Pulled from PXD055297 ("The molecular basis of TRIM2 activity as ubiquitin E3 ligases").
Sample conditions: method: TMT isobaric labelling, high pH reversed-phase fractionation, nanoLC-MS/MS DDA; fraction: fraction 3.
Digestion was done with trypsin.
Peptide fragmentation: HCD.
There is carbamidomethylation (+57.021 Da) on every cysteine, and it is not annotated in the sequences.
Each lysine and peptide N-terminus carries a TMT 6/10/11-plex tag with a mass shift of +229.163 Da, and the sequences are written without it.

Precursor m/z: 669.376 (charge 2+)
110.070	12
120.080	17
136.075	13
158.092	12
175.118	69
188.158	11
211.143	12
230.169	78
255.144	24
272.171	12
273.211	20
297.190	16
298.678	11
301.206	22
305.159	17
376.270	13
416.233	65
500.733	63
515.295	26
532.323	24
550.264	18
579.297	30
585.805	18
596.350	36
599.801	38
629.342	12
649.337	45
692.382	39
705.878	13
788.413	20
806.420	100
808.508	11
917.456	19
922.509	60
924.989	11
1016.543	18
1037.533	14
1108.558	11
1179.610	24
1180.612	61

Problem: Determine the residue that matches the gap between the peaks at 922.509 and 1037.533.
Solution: Between the peaks lies a gap of 115.024, matching aspartate (D), for which the residue mass is 115.027.

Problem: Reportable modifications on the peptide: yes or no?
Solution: No modifications to list.

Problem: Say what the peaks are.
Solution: y1 at 175.12, y4 at 532.32, y7 at 922.51, y8 at 1037.53, b1 at 301.21, b2 at 416.23, b3 at 579.30, b4 at 692.38, b5 at 806.42, b7 at 1016.54, y1-NH3 at 158.09, y2-NH3 at 305.16, y4-NH3 at 515.30, y5-NH3 at 629.34, b5-H2O at 788.41, a1 at 273.21, int. PL at 211.14, Imm-F at 120.08, Imm-Y at 136.08, cleaved tag at 230.17

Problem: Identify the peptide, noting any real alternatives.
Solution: ADYLNPLFR, 99%

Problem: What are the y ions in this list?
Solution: y1, y4, y7 and y8.

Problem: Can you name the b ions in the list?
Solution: b1, b2, b3, b4, b5 and b7.

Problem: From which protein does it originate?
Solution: Phosphatidylinositol-3-phosphate phosphatase MTMR7 (MTMR7, Q9Y216, Homo sapiens), residues 468 to 476; the same sequence is also encoded elsewhere (other genes: 1).